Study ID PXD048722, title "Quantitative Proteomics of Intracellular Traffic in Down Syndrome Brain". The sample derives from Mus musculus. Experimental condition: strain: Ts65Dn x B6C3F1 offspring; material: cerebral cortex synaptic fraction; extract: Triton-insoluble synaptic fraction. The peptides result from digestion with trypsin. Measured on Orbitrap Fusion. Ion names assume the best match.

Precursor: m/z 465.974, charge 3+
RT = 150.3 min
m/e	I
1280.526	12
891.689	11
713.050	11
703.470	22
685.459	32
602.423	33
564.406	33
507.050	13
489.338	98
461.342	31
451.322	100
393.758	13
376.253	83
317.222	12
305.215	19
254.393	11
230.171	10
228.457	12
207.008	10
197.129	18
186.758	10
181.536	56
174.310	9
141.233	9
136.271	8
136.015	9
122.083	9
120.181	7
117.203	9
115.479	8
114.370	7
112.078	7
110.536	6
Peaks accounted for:
451.322: y1 +K[TMTpro]
564.406: y2 +L
376.253: b1 +[TMTpro]-A
489.338: b2 +I
602.423: b3 +L
703.470: b4 +T
685.459: b4-H2O
461.342: a2
305.215: intact tag
Plausible peptides:
#1 [TMTpro]-AILTELK[TMTpro]	firm
Theoretical neutral mass: 1394.8994 Da | Intensity explained: 61% | Bonds covered: 6 of 6 | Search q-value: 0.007 | Protein match: Protein WWC2 (Wwc2, Q6NXJ0) | Protein positions: 220-226 | Taxon: Mus musculus | Neutral mass: 1394.900 Da | Order not shown by the fragments: none